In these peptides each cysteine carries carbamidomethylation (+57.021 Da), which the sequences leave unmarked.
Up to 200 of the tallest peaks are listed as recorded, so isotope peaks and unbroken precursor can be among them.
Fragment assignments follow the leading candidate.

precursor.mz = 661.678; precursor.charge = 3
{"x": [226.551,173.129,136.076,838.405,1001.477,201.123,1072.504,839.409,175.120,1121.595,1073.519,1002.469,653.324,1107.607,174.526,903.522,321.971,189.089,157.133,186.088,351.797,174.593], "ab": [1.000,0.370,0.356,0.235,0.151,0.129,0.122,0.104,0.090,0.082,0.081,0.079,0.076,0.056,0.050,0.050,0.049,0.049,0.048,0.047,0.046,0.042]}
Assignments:
y(1)	175.12
y(5)	653.32
y(7)	838.41
y(8)	1001.48
y(9)	1072.50
b(2)	201.12
a(2)	173.13
int(GQ)	186.09
Imm-Y	136.08
y(7) iso1	839.41
First choice: SIEQALGVLAYGQSEYVR
Est. probability: 90%
PTMs: none | Chemical formula: C88H139N23O29 | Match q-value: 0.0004 | Order not fixed by the main ion series: S1-I2, E3-L9, G12-Q13, S14-V17

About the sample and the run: The sample derives from Fomitopsis pinicola. The proteins underwent trypsin digestion. The peptides were measured on Orbitrap Exploris 480.